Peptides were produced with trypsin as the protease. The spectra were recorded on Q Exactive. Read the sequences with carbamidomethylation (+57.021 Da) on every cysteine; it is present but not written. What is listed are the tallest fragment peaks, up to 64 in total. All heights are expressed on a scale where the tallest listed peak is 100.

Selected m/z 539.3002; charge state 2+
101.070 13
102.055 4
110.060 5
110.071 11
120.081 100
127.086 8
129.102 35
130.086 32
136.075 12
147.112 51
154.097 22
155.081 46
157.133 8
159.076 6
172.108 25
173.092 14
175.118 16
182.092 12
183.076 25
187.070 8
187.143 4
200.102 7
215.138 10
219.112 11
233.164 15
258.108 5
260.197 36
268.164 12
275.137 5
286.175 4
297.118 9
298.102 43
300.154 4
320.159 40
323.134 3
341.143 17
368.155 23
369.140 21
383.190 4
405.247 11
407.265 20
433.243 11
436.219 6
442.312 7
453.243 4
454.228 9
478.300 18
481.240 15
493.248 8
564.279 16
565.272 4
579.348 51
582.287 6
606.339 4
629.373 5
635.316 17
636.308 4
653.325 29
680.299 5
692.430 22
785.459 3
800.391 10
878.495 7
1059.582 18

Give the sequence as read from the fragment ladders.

For precursor m/z 539.3002 and charge 2+: neutral mass 1076.586 Da.

y series, C-terminal end first, starting from the mass of water plus a proton (19.018):
y1 147.112: +128.094 = K
y2 260.197: +113.085 = L/I
y3 407.265: +147.068 = F
y4 478.300: +71.035 = A
y5 579.348: +101.048 = T
y6 692.430: +113.082 = L/I
y? 878.495: +186.065 = a mass that would fit W, or A + D, or E + G
What remains between the final y ion and the whole peptide (MH+)? 199.10 = a mass that would fit A + Q

Sequence with mass gaps: <gap 199.10><gap 186.065>LTAFLK. I and L are not distinguished.

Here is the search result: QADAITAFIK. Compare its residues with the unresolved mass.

QA weighs 199.096, for the gap of 199.10.
DA weighs 186.064, for the gap of 186.065.
Peptide mass: 1076.587 Da (calculated).

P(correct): 0.99
Labelled peaks: 101.07 is a1 | 120.08 is imm(F) | 129.10 is y1-H2O | 130.09 is y1-NH3 | 147.11 is y1 | 155.08 is internal-TA-H2O | 159.08 is internal-AD-CO | 172.11 is a2 | 173.09 is internal-TA | 182.09 is b2-H2O | 183.08 is b2-NH3 | 187.07 is internal-AD | 187.14 is internal-IT-CO | 200.10 is b2 | 215.14 is internal-IT | 219.11 is internal-AF | 258.11 is internal-ADA | 260.20 is y2 | 268.16 is internal-AIT-H2O | 286.18 is internal-AIT | 297.12 is b3-H2O | 298.10 is b3-NH3 | 300.15 is internal-DAI | 320.16 is internal-TAF | 368.16 is b4-H2O | 369.14 is b4-NH3 | 407.27 is y3 | 433.24 is internal-ITAF | 478.30 is y4 | 481.24 is b5-H2O | 579.35 is y5 | 582.29 is b6-H2O | 653.33 is b7-H2O | 692.43 is y6 | 800.39 is b8-H2O | 878.50 is y8